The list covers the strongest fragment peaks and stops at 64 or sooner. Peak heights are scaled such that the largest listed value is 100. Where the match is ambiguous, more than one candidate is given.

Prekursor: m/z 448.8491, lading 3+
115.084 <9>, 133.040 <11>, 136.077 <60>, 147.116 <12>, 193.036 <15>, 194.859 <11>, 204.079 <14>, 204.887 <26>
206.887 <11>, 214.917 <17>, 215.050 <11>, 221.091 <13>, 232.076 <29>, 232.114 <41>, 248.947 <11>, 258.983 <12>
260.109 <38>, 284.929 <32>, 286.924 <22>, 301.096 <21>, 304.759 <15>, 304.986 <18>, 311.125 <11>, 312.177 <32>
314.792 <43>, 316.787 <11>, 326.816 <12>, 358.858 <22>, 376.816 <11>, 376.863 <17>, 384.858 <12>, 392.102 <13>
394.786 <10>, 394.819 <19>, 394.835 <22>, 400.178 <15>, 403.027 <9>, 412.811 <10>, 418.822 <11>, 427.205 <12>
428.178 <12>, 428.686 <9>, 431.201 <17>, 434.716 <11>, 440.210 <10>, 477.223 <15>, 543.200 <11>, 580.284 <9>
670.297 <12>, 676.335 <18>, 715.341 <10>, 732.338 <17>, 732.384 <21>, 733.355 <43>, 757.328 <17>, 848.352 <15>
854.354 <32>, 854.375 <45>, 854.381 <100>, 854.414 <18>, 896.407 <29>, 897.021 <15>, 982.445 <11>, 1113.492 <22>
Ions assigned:
| m/z | ion |
|---|---|
| 204.079 | a(2) |
| 232.076 | b(2) |
| 312.177 | y(2) |
| 392.102 | b(3) |
| 427.205 | y(3) |
| 477.223 | y(8)²⁺ |
| 670.297 | y(5) |
| 757.328 | y(6) |
| 854.375 | y(7) |
| 1113.492 | y(9) |
Matches: {"AC[Carbamidomethyl]C[Carbamidomethyl]VPSNEDHR": 0.99}
Mods: carbamidomethylation on C2 and carbamidomethylation on C3 | Chemical formula: C51H81N19O20S2 | Monoisotopic mass: 1343.5347 Da | Mass error: -6.8 ppm | Intensity explained: 17% | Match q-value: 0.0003 | Neutral mass: 1343.525 Da | Order not fixed by the main ion series: A1-C2, N7-E8, H10-R11

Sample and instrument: Organisms in this study: Pan troglodytes and Pongo pygmaeus. Sample conditions: material: seminal plasma. The proteins were cleaved with trypsin. MS instrument: Orbitrap Fusion.